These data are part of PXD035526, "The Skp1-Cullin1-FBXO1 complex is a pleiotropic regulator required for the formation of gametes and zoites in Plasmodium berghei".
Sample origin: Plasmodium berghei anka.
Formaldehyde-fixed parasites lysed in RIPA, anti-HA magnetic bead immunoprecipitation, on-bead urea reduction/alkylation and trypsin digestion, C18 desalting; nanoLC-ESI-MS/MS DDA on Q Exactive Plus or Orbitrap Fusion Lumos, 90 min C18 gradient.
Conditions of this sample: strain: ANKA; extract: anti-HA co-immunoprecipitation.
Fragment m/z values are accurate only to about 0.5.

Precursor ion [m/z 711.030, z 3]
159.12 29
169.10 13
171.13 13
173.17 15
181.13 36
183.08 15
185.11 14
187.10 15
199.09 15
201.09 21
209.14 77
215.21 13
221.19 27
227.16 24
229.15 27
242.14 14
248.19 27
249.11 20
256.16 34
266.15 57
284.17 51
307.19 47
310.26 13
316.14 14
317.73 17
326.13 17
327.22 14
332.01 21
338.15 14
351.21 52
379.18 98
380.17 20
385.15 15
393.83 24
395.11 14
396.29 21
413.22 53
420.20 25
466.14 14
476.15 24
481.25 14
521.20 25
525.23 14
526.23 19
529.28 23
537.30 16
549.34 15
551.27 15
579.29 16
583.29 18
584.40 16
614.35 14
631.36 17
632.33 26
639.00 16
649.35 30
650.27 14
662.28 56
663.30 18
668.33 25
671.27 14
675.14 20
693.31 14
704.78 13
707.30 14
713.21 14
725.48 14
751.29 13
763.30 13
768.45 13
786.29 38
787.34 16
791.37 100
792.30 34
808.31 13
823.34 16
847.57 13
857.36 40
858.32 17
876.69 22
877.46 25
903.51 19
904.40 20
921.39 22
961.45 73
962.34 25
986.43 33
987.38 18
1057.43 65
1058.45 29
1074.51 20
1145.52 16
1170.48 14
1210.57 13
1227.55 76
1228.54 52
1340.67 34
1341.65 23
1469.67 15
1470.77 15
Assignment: HAGLPWEIGLAEAHQTLC[Carbamidomethyl]K, secure
Chemical formula: C95H147N27O27S | Calculated mass: 2130.0680 Da | Explained intensity: 58%
Ions assigned: [(159.12, "W immonium"), (181.13, "a2"), (209.14, "b2"), (266.15, "b3"), (307.19, "y2"), (351.21, "a4"), (379.18, "b4"), (380.17, "b4 iso1"), (393.83, "y6^2"), (396.29, "b7^2"), (420.20, "y3"), (476.15, "b5"), (481.25, "b9^2"), (521.20, "y4"), (614.35, "y11^2"), (649.35, "y5"), (650.27, "y5 iso1"), (662.28, "b6"), (663.30, "b6 iso1"), (786.29, "y6"), (787.34, "y6 iso1"), (791.37, "b7"), (792.30, "b7 iso1"), (847.57, "b16-H2O^2"), (857.36, "y7"), (858.32, "y7 iso1"), (904.40, "b8"), (961.45, "b9"), (962.34, "b9 iso1"), (986.43, "y8"), (987.38, "y8 iso1"), (1057.43, "y9"), (1058.45, "y9 iso1"), (1074.51, "b10"), (1145.52, "b11"), (1170.48, "y10"), (1210.57, "y11-NH3"), (1227.55, "y11"), (1228.54, "y11 iso1"), (1340.67, "y12"), (1341.65, "y12 iso1"), (1469.67, "y13"), (1470.77, "y13 iso1")]